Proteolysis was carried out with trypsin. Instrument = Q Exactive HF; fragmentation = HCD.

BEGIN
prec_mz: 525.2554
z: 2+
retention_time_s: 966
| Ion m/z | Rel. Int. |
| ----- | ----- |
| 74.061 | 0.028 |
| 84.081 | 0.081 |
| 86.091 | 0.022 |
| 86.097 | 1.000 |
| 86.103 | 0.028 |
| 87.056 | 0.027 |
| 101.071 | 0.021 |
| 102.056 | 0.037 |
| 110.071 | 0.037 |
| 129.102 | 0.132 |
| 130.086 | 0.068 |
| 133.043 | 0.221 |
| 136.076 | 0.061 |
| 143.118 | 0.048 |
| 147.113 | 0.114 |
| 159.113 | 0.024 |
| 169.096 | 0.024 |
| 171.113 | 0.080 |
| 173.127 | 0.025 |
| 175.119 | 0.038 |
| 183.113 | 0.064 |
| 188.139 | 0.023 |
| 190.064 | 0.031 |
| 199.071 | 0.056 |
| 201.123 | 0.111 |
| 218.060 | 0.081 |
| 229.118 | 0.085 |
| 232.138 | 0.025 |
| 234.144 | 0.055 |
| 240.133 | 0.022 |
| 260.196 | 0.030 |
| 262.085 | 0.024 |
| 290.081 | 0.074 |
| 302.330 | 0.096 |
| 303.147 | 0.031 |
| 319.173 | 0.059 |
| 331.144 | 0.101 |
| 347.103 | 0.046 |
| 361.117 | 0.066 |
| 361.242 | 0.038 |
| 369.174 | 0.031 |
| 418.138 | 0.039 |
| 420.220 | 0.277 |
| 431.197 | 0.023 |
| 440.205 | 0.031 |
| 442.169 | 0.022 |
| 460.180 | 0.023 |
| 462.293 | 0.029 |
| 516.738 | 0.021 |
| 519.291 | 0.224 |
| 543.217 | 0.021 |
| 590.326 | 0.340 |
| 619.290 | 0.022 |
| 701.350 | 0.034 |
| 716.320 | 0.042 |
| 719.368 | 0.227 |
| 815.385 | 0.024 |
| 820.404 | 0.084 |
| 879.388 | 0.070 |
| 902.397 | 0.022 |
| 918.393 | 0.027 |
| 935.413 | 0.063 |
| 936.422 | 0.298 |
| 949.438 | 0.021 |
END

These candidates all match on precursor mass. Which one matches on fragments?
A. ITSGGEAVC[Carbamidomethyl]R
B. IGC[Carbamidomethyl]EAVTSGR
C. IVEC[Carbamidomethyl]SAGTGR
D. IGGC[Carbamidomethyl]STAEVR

B, i.e. IGC[Carbamidomethyl]EAVTSGR.

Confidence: firm
Fragment assignments: 74.061 Imm-T | 86.097 Imm-L/I | 102.056 Imm-E | 133.043 Imm-C(cam) | 143.118 a2 | 171.113 b2 | 173.127 VT-CO internal | 175.119 y1 | 183.113 VT-H2O internal | 190.064 GC[Carbamidomethyl]-CO internal | 201.123 VT internal | 218.060 GC[Carbamidomethyl] internal | 232.138 y2 | 262.085 C[Carbamidomethyl]E-CO internal | 290.081 C[Carbamidomethyl]E internal | 303.147 a3 | 319.173 y3 | 331.144 b3 | 347.103 GC[Carbamidomethyl]E internal | 361.117 C[Carbamidomethyl]EA internal | 418.138 GC[Carbamidomethyl]EA internal | 420.220 y4 | 431.197 y8-H2O 2+ | 440.205 y8 2+ | 460.180 b4 | 516.738 p-NH3 2+ | 519.291 y5 | 590.326 y6 | 701.350 y7-H2O | 719.368 y7 | 879.388 y8 | 936.422 y9